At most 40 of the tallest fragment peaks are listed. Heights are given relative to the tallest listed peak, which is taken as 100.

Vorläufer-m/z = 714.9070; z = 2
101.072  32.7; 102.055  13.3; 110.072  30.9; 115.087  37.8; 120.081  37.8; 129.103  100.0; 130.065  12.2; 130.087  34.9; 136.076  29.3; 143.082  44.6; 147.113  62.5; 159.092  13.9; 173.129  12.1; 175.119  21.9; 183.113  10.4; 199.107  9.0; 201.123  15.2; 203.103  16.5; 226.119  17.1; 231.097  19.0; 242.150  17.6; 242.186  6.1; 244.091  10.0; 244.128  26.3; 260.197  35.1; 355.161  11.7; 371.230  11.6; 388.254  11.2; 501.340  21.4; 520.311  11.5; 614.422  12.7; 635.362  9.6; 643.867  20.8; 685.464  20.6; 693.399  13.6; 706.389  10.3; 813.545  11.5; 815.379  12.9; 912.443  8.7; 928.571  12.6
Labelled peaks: y1 147.113; y2 260.197; y3 388.254; y4 501.340; y5 614.422; y6 685.464; y7 813.545; y8 928.571; y11^2 643.867; b1 143.082; b2 244.128; b7 815.379; y1-18 129.103; y1-17 130.087; y2-18 242.186; y3-17 371.230; y9-17^2 520.311; y11-17^2 635.362; b2-18 226.119; b3-18 355.161; a1 115.087; parent-17^2 706.389; internal TE-28 203.103; internal TE 231.097; internal LQ 242.150; internal QD 244.091; immonium Q 101.072; immonium E 102.055
First choice: (carb)-VTEQDKAILQLK
Match probability: 0.99
PTMs: carbamylation on the N-terminus | Molecular formula: C62H109N17O21 | From protein: Charged multivesicular body protein 6 (CHMP6, Q96FZ7) | Protein positions: 13-24 | Neutral mass: 1427.799 Da | Residues whose order the peaks leave open: E3-Q4

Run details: The material is from Homo sapiens. Recorded for this sample: material: lung tissue; clinical group: lung squamous cell carcinoma tumor; method: label-free LC-MS/MS, Q Exactive, basic reversed-phase fractionation; fraction: bRPLC fraction 02. Digestion enzyme: trypsin. Precursors were fragmented using HCD.